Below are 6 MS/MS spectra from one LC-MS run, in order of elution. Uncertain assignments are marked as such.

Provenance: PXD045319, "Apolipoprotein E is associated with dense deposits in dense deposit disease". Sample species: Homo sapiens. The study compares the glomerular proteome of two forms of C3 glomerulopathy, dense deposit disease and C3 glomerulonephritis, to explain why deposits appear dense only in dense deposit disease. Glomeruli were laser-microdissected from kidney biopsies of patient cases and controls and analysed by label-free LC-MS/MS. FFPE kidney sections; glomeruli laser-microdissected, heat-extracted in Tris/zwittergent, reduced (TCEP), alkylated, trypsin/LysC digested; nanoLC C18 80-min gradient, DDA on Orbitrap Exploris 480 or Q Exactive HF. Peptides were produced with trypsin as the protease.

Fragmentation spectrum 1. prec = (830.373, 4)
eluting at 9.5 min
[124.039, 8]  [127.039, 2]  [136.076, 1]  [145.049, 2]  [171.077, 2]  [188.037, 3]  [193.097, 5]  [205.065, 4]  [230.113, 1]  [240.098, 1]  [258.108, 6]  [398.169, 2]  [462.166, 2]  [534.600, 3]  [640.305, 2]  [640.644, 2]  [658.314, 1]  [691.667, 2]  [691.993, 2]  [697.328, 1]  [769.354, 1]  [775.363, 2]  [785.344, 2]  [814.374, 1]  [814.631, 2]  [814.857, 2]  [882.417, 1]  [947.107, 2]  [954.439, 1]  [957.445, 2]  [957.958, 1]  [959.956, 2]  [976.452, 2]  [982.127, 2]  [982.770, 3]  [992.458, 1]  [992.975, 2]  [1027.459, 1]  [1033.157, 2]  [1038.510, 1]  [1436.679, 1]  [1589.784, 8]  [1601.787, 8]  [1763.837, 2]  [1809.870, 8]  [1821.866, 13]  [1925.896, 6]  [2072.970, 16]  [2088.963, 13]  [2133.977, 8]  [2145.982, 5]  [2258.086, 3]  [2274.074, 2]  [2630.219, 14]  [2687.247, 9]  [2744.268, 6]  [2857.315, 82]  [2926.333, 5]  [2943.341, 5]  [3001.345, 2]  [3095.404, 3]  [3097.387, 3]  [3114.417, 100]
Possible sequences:
  GM[+15.9949]P[+15.9949]GSP[+15.9949]GGP[+15.9949]GSDGKPGPP[+15.9949]GSQGESGRP[+15.9949]GPP[+15.9949]GPSGPR (prob. 0.30)
Precursor neutral mass: 3317.463 Da
Labelled peaks:
- y15, 1436.679
- y19, 1821.866
- y20++, 959.956
- y20+++, 640.305
- y22, 2072.970
- y22+++, 691.667
- y24, 2258.086
- y28, 2630.219
- y29, 2687.247
- y30, 2744.268
- y31, 2857.315
- y32+++, 982.127
- y33, 3001.345
- y34, 3114.417
- b2, 205.065
- b5, 462.166
- y32-H2O, 2926.333
- y34-NH3, 3097.387
- b5-CH4SO, 398.169
- parent-CH4SO++++, 814.374
- int. P[+15.9949]G, 171.077
- int. P[+15.9949]GS-H2O, 240.098
- int. P[+15.9949]GS, 258.108
- y20+++ isotope, 640.644
- parent-CH4SO++++ isotope, 814.631

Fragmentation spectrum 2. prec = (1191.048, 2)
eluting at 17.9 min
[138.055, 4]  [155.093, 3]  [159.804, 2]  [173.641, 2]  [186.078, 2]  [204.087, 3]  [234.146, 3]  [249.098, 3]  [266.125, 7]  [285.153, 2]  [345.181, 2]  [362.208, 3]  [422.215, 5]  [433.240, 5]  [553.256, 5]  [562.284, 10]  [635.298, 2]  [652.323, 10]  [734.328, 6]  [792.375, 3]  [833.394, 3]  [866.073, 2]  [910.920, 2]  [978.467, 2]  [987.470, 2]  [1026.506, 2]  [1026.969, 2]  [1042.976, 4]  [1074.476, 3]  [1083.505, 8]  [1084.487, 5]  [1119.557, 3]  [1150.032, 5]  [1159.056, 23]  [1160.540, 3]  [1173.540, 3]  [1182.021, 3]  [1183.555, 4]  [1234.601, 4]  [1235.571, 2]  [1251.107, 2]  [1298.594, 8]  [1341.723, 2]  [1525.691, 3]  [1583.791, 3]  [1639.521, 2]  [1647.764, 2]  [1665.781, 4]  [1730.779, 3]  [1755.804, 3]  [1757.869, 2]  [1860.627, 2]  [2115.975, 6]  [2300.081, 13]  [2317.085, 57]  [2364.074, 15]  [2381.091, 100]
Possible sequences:
  HQGVMVGM[+15.9949]GQK[+14.0157]DSYVGDEAQSK (prob. 0.85)
Formula: C98H157N29O36S2
Explained intensity: 59%
Bond coverage: 13 of 21
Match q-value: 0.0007
Precursor neutral mass: 2380.081 Da
Stretches of unproven order: H1-Q2, G3-V4, G7-M8, G9-K11, S13-Y14, G16-D17, S21-K22
Labelled peaks:
- y2, 234.146
- y3, 362.208
- y4, 433.240
- y5, 562.284
- y7, 734.328
- y8, 833.394
- y10, 1083.505
- y14, 1525.691
- y20, 2115.975
- b2, 266.125
- b4, 422.215
- b5, 553.256
- b6, 652.323
- b11, 1183.555
- b12, 1298.594
- b15, 1647.764
- b20++, 1074.476
- y3-NH3, 345.181
- y9-H2O, 978.467
- y16-CH4SO, 1665.781
- b2-NH3, 249.098
- b6-NH3, 635.298
- b12-CH4SO, 1234.601
- b17-CH4SO, 1755.804
- parent-CH4SO++, 1159.056
- parent, 2381.091

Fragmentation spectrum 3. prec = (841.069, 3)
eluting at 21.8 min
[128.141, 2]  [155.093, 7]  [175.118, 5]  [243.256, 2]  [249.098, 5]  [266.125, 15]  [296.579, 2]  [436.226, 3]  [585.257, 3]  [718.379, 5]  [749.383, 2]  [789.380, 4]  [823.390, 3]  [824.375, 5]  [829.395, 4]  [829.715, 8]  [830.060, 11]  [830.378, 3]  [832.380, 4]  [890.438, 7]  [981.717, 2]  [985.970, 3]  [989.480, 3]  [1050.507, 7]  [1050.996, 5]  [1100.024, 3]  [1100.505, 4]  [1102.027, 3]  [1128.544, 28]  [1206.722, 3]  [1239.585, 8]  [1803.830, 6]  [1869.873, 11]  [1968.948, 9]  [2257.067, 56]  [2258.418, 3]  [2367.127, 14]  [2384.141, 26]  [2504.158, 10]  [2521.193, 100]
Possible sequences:
  HQGVMVGMGQK[+14.0157]DSYVGDEAQSKR (prob. 0.30)
  HQGVMVGMGQKD[+14.0157]SYVGDEAQSKR (prob. 0.05)
Precursor neutral mass: 2520.185 Da
Labelled peaks, taking the likeliest candidate:
- y1, 175.118
- y6, 718.379
- y8, 890.438
- y11, 1239.585
- y17, 1869.873
- y18, 1968.948
- y19++, 1050.507
- y20++, 1100.024
- y21++, 1128.544
- y22, 2384.141
- b2, 266.125
- b17, 1803.830
- y22-NH3, 2367.127
- b2-NH3, 249.098
- parent, 2521.193

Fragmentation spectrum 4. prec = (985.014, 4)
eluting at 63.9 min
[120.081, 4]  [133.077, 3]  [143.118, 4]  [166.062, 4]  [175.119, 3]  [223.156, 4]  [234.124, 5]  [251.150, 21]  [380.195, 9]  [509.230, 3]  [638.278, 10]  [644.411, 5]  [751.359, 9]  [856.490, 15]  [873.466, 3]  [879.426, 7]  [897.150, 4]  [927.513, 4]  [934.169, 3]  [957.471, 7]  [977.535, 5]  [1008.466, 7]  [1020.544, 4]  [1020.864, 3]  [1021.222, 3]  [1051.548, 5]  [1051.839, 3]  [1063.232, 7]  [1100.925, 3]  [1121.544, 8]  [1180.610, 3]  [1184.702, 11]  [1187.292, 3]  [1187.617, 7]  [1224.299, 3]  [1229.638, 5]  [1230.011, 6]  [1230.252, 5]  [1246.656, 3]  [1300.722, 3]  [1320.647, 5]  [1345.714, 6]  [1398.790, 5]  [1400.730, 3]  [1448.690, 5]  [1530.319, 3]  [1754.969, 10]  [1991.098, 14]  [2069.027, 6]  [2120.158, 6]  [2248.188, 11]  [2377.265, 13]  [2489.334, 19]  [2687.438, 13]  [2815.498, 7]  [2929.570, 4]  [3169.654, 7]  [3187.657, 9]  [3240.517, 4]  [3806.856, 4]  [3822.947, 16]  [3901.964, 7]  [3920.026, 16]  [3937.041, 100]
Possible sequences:
  LHEEEIQELQAQIQEQHVQIDVDVSK[+14.0157]PDLTAALR (prob. 0.85)
Formula: C170H278N48O59
Explained intensity: 60%
Bond coverage: 19 of 33
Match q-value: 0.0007
Protein: Vimentin (VIM, P08670)
Taxon: Homo sapiens
Precursor neutral mass: 3936.027 Da
Stretches of unproven order: L1-H2, Q10-A11, I13-Q14, E15-Q16, Q19-D21, V22-D23, V24-K26, P27-D28, L29-L33
Labelled peaks:
- y1, 175.119
- y6, 644.411
- y8, 856.490
- y11, 1184.702
- y13, 1398.790
- y16, 1754.969
- y17++, 927.513
- y18, 1991.098
- y20, 2248.188
- y22, 2489.334
- y26, 2929.570
- y32+++, 1229.638
- b2, 251.150
- b3, 380.195
- b4, 509.230
- b5, 638.278
- b6, 751.359
- b7, 879.426
- b8, 1008.466
- b9, 1121.544
- b11, 1320.647
- b12, 1448.690
- y19-NH3++, 1051.548
- y28-NH3, 3169.654
- a2, 223.156
- parent, 3937.041

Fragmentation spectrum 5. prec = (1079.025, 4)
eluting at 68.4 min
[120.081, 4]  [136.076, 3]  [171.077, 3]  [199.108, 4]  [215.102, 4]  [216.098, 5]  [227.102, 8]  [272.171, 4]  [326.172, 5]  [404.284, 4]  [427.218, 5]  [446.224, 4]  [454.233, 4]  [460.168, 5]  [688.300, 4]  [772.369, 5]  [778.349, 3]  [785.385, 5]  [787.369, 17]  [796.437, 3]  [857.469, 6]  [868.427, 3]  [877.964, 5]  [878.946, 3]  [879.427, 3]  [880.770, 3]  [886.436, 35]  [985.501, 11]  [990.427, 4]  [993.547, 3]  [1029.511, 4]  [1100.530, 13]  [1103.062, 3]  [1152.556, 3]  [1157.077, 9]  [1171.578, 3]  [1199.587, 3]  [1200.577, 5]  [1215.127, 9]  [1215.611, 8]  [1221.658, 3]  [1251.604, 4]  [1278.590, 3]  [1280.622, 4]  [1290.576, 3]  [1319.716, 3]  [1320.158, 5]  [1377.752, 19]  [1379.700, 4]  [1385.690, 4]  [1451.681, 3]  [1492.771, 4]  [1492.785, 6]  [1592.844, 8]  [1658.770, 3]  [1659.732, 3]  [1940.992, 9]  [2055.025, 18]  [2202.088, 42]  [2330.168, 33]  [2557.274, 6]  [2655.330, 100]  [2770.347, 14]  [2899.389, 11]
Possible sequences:
  TPEVTC[+57.0215]VVVDVSQEDPEVQFNWYVDGVEVHNAK[+42.0106]TKPR (prob. 0.45)
  TPEVTC[+57.0215]VVVDVSQEDPEVQFNWYVDGVEVHNAKTK[+42.0106]PR (prob. 0.40)
Protein: Immunoglobulin heavy constant gamma 4 (IGHG4, P01861)
Taxon: Homo sapiens
Precursor neutral mass: 4312.071 Da
Labelled peaks, taking the likeliest candidate:
- y2, 272.171
- y8, 993.547
- y10, 1221.658
- y12, 1377.752
- y13, 1492.785
- y14++, 796.437
- y15++, 877.964
- y16, 1940.992
- y17, 2055.025
- y18, 2202.088
- y19, 2330.168
- y20++, 1215.127
- y22, 2655.330
- y23, 2770.347
- y23++, 1385.690
- y24, 2899.389
- b2, 199.108
- b4, 427.218
- b6, 688.300
- b7, 787.369
- b8, 886.436
- b9, 985.501
- b10, 1100.530
- b11, 1199.587
- b15, 1658.770
- y19-NH3++, 1157.077
- b8-H2O, 868.427
- int. VD, 215.102
- int. SQ, 216.098
- int. PE, 227.102
- int. PEV, 326.172
- int. SQED, 460.168
- imm(F), 120.081
- imm(Y), 136.076

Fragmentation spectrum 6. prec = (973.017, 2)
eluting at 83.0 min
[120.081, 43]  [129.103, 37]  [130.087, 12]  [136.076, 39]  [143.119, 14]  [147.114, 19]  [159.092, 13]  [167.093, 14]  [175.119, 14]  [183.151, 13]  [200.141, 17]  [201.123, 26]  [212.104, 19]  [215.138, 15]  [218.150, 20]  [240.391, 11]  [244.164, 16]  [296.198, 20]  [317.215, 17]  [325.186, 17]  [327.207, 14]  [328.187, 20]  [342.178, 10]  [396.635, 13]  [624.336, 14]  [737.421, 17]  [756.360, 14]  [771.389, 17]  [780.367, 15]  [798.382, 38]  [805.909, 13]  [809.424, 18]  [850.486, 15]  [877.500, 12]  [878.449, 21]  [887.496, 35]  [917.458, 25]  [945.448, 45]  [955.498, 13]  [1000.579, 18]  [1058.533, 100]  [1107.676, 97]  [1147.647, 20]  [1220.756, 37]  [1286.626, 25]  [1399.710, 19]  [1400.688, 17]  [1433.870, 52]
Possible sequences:
  VLDFEH[+57.0215]FLPMLQTVAK (prob. 0.70)
  VLDFE[+57.0215]HFLPMLQTVAK (prob. 0.05)
Precursor neutral mass: 1944.019 Da
Labelled peaks, taking the likeliest candidate:
- y1, 147.114
- y2, 218.150
- y3, 317.215
- y8, 887.496
- y9, 1000.579
- y10, 1147.647
- y13++, 809.424
- b3, 328.187
- b6, 798.382
- b7, 945.448
- b8, 1058.533
- b10, 1286.626
- b11, 1399.710
- y1-H2O, 129.103
- y1-NH3, 130.087
- y2-H2O, 200.141
- y2-NH3, 201.123
- b6-H2O, 780.367
- b13-H2O++, 805.909
- a7, 917.458
- imm(F), 120.081